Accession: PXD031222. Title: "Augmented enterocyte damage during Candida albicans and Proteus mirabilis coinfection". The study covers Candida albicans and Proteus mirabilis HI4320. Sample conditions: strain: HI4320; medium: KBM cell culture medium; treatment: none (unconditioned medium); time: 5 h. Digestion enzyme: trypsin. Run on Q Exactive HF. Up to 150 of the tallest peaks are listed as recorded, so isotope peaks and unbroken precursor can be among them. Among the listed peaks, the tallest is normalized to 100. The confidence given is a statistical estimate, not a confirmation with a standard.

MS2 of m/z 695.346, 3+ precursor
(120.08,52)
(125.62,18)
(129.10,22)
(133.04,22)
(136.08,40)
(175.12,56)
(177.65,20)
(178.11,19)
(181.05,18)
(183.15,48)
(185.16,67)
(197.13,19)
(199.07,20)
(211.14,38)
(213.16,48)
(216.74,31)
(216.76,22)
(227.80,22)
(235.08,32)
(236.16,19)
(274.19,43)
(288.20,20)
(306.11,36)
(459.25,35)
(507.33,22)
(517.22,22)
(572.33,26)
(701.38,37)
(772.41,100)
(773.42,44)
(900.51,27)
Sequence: LPIGTENAC(+57.02)ENIAEIHFR [90%]
Share of listed intensity explained: 40%
Cleavages seen: 6 of 17
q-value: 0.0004
Precursor neutral mass: 2083.016 Da
Residues the ladder does not order: L1-P2, I3-I12, H16-F17
Explained peaks: 175.12 y1 +R, 459.25 y3 +HF, 572.33 y4 +I, 701.38 y5 +E, 772.41 y6 +A, 211.14 b2 +LP, 183.15 a2, 120.08 imm F, 133.04 imm C(cam)